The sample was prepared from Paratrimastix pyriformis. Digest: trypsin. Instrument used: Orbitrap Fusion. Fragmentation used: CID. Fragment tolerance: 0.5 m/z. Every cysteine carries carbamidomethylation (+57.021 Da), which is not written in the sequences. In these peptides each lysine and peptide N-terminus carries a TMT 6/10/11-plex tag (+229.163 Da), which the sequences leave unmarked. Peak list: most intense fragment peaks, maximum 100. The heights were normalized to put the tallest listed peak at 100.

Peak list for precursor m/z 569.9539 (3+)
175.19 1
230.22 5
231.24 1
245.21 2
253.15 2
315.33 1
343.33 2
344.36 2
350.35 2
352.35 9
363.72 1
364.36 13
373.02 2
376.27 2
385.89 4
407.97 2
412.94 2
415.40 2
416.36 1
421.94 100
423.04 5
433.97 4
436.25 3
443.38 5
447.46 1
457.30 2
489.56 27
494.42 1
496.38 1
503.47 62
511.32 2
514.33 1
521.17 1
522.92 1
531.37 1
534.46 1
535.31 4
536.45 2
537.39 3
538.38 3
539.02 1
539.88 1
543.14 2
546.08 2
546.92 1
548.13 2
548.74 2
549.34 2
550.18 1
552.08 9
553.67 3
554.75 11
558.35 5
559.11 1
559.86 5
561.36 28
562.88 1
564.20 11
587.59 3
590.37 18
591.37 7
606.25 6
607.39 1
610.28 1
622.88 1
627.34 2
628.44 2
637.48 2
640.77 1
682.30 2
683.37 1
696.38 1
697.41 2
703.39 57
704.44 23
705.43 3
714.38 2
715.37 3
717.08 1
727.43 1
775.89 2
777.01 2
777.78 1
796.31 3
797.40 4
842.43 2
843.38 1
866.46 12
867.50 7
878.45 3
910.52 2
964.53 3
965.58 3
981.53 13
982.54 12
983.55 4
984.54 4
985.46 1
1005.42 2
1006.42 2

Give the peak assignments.
y3 +CTR 436.25 | y4 +V 535.31 | y5 +A 606.25 | y6 +P 703.39 | y6^2 352.35 | y7 +Y 866.46 | y7^2 433.97 | y8 +D 981.53 | y9^2 +H 559.86 | b2 +GG 344.36 | b3 +V 443.38 | b4 +F 590.37 | b5^2 +H 364.36 | b6 +D 842.43 | b6^2 421.94 | b7^2 +Y 503.47 | b8^2 +P 552.08 | parent-H2O^3 564.20 | b4 isotope 591.37 | y5 isotope 607.39 | y6 isotope 704.44 | b6 isotope 843.38 | y7 isotope 867.50

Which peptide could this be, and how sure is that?
GGVFHDYPAVCTR
How sure: 99%

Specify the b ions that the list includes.
b2, b3, b4, b5, b6, b7 and b8.

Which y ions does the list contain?
y3, y4, y5, y6, y7, y8 and y9.

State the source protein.
Signal recognition particle subunit SRP68 (PAPYR_11330, A0ABQ8U6U6), residues 32 to 44.